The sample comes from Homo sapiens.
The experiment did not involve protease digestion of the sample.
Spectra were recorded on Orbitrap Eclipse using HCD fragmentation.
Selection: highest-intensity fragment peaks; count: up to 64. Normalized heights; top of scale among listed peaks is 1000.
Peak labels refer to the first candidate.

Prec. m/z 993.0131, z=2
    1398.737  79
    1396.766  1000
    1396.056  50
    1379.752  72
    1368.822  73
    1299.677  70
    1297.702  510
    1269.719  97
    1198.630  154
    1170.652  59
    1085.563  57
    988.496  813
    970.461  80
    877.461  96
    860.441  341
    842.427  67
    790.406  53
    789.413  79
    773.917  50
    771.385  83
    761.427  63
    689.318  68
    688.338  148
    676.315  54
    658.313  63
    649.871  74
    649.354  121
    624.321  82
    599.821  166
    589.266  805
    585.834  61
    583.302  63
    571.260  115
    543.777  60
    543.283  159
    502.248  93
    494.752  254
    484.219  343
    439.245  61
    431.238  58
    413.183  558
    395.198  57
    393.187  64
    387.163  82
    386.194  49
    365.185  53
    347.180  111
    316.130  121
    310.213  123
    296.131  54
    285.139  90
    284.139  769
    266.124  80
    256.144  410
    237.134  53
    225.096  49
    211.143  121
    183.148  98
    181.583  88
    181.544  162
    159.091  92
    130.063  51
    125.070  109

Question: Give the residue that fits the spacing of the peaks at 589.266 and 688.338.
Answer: The peaks are 99.072 apart, matching valine (V) with residue mass 99.068.

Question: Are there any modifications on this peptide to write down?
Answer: The answer is no.

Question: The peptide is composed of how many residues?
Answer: The peptide has 18 residues.

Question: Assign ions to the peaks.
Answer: y5 = 589.27, y6 +V = 688.34, b2 +HV = 237.13, b4 +QH = 502.25, b6 +SS = 676.32, b7 +L = 789.41, b8 +A = 860.44, b9 +Q = 988.50, b9++ = 494.75, b10 +P = 1085.56, b10++ = 543.28, b11 +L = 1198.63, b11++ = 599.82, b12 +V = 1297.70, b12++ = 649.35, b13 +V = 1396.77, y5-H2O = 571.26, b3-H2O = 347.18, b6-H2O = 658.31, b7-H2O = 771.39, b8-H2O = 842.43, b13-NH3 = 1379.75, int PL-CO = 183.15, int PL = 211.14, int HS = 225.10, int PW-CO = 256.14, int QH = 266.12, int PW = 284.14, int PLV = 310.21, int WE = 316.13, int PWE = 413.18, int PWEA = 484.22, immonium W = 159.09

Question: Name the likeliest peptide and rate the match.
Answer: {"HVQHSSLAQPLVVPWEAS": 0.99}

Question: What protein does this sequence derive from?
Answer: Zinc-alpha-2-glycoprotein (AZGP1, P25311), residues 281 to 298.

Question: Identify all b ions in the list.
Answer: b2, b4, b6, b7, b8, b9, b10, b11, b12 and b13.